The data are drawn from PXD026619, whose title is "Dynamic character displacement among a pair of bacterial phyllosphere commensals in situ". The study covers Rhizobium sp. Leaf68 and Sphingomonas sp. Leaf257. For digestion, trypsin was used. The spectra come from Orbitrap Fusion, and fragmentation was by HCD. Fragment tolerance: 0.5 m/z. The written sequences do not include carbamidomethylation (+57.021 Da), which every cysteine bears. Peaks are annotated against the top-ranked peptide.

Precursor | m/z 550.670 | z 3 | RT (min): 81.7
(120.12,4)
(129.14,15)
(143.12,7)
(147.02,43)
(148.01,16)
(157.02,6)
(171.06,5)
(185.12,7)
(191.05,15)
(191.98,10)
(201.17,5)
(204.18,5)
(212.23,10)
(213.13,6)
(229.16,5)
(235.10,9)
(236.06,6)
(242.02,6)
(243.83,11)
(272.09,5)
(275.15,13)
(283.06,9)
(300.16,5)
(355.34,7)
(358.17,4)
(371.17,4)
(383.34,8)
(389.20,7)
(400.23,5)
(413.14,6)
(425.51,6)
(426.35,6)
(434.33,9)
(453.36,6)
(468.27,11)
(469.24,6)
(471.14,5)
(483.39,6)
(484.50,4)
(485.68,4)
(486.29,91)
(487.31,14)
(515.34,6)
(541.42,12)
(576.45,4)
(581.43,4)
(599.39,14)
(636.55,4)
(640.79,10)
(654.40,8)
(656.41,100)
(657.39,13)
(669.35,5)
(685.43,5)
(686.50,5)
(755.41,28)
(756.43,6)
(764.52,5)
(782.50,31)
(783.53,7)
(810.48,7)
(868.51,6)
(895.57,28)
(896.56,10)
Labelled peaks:
147.02	y1 +K
204.18	y2 +G
275.15	y3 +A
389.20	y4 +N
486.29	y5 +P
243.83	y5^2
599.39	y6 +L
300.16	y6^2
656.41	y7 +G
755.41	y8 +V
868.51	y9 +L
355.34	b3 +LKL
654.40	b6 +LAD
782.50	b8 +AG
895.57	b9 +L
129.14	y1-H2O
371.17	y4-H2O
468.27	b4 or y5-H2O
487.31	y5 iso1
657.39	y7 iso1
756.43	y8 iso1
783.53	b8 iso1
896.56	b9 iso1
Ranking:
* LKLLADAGLVGLPNAGK [99%]
Mods: none | Chemical formula: C75H132N20O21 | Intensity explained: 64% | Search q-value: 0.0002